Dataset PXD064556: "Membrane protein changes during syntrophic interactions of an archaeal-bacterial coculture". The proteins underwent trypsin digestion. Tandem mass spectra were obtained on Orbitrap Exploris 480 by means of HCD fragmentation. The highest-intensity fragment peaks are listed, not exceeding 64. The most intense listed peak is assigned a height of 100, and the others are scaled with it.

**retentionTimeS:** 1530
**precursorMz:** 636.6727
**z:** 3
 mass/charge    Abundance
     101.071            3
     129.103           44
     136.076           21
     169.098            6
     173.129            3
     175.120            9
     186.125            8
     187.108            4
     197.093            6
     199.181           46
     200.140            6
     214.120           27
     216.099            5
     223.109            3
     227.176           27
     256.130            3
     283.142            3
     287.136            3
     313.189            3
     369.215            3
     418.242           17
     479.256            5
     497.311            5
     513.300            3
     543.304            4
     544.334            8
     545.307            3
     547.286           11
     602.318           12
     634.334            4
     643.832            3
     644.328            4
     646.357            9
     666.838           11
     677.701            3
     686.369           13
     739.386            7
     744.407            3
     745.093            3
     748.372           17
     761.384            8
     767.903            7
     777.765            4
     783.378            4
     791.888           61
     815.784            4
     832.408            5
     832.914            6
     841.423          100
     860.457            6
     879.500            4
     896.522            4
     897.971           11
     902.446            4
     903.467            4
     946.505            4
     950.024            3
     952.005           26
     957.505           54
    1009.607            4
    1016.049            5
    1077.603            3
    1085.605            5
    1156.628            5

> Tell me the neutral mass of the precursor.
Taking the proton mass 1.00728 off the m/z and then multiplying by 3 gives 1906.996 Da.

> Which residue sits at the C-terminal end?
Arginine (R)

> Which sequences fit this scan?
IIVSYENGLYPDRGGVR (prob. 0.99)

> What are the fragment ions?
136.076 immonium Y, 169.098 int. VS-H2O, 175.120 y1, 187.108 int. VS, 199.181 a2, 227.176 b2, 544.334 y5, 602.318 y11++, 666.838 y12++, 739.386 y7-NH3, 748.372 y13++, 783.378 y14-NH3++, 791.888 y14++, 832.914 y15-NH3++, 841.423 y15++, 897.971 y16++, 902.446 y8-NH3
Likely also present: VNVSIKPSALYSQAKPVDVEGSVR (4+), giving 214.120 b2, 313.189 b3, 418.242 y4, 547.286 y5, 646.357 y6, 761.384 y7, 860.457 y8, 896.522 b9, 957.505 y9, 1009.607 b10, 1085.605 y10